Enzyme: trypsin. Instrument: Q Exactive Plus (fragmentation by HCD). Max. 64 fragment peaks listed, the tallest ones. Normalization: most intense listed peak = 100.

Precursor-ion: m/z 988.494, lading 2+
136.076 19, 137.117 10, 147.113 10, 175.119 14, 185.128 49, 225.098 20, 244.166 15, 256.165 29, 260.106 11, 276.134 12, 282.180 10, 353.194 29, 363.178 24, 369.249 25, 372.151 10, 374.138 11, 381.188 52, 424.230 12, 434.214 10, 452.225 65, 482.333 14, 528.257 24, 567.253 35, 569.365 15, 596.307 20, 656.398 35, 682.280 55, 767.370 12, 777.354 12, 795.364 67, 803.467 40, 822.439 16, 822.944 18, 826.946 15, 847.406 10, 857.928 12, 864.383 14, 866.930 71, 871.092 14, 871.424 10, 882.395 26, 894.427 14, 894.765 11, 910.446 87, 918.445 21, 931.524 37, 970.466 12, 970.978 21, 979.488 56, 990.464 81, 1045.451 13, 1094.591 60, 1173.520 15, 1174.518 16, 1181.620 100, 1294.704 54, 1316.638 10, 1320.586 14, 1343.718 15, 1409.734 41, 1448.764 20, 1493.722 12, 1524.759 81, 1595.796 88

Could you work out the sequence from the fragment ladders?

The neutral mass calculated from the precursor m/z 988.494 and charge 2+ is 1974.973 Da.

y series, reading in from the C-terminus, initial value water plus a proton (19.018):
y1 185.128: +166.110 = R(+10.01)
y2 256.165: +71.037 = A
y3 369.249: +113.084 = L/I
y4 482.333: +113.084 = L/I
y5 569.365: +87.032 = S
y6 656.398: +87.033 = S
y7 803.467: +147.069 = F
y8 931.524: +128.057 = Q
y9 1094.591: +163.067 = Y
y10 1181.620: +87.029 = S
y11 1294.704: +113.084 = L/I
y12 1409.734: +115.030 = D
y13 1524.759: +115.025 = D
y14 1595.796: +71.037 = A
Mass difference, last y ion to MH+: 380.18 = unidentified residues

b series, read from the N-terminus, beginning at a proton (1.007):
b 381.188: +380.181 = unidentified residues
b 452.225: +71.037 = A
b 567.253: +115.028 = D
b 682.280: +115.027 = D
b 795.364: +113.084 = L/I
b 882.395: +87.031 = S
b 1045.451: +163.056 = Y
b 1173.520: +128.069 = Q
b 1320.586: +147.066 = F

These singly charged ions give only part of the sequence: [gap 380.181]ADDLSYQFSSLLAR[Label:13C(6)15N(4)]. Mass does not tell L from I, so L stands for either.

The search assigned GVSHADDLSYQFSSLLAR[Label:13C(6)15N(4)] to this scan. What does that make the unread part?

GVSH accounts for the 380.181 gap (calc. 380.181).
The peptide's calculated mass is 1974.967 Da.

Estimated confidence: almost certain
Identified fragments:
185.128: y(1)
256.165: y(2)
369.249: y(3)
482.333: y(4)
569.365: y(5)
656.398: y(6)
803.467: y(7)
931.524: y(8)
1094.591: y(9)
1181.620: y(10)
1294.704: y(11)
1409.734: y(12)
1524.759: y(13)
1595.796: y(14)
866.930: y(15)²⁺
910.446: y(16)²⁺
381.188: b(4)
452.225: b(5)
567.253: b(6)
682.280: b(7)
795.364: b(8)
882.395: b(9)
1045.451: b(10)
1173.520: b(11)
1320.586: b(12)
857.928: y(15)-H2O²⁺
363.178: b(4)-H2O
434.214: b(5)-H2O
777.354: b(8)-H2O
864.383: b(9)-H2O
353.194: a(4)
424.230: a(5)
767.370: a(8)
979.488: parent-H2O²⁺
225.098: SH internal
276.134: QF internal
136.076: imm(Y)
1174.518: b(11) M+1